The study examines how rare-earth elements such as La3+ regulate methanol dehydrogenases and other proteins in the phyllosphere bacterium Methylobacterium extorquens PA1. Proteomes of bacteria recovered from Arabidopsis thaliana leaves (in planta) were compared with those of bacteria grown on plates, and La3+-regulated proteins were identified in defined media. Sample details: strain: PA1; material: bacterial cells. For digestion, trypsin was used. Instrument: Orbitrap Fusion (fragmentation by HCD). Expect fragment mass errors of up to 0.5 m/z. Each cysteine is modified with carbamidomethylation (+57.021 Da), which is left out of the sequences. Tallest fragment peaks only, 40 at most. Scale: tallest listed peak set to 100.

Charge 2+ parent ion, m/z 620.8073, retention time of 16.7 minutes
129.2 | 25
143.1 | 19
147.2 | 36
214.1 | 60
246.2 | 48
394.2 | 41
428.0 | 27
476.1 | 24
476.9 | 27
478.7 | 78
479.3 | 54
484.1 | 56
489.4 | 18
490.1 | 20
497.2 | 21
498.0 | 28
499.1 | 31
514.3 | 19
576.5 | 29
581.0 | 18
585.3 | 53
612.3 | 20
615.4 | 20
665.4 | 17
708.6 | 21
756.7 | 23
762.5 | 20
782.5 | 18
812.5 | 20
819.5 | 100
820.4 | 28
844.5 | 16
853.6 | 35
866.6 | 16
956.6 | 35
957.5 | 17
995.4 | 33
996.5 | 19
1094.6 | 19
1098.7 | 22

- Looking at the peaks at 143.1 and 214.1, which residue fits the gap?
  For a gap of 71.0, the match is alanine (A), with residue mass 71.0.

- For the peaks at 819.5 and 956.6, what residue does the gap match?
  The gap comes to 137.1. The residue that fits is histidine (H), residue mass 137.1.

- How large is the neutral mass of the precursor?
  That works out to 1239.600 Da: (m/z − 1.00728) × 2.

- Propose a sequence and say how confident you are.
  AAAAHGWSNEVK - confident, 99%

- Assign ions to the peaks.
  y1-H2O 129.2
b2 143.1
y1 147.2
b3 214.1
y2 246.2
y8++ 478.7
b6 479.3
y4 489.4
y9++ 514.3
y5 576.5
y11++ 585.3
b7 665.4
y6 762.5
y7 819.5
y7 iso1 820.4
b9 866.6
y8 956.6
y8 iso1 957.5
b10 995.4
b10 iso1 996.5
b11 1094.6
y10 1098.7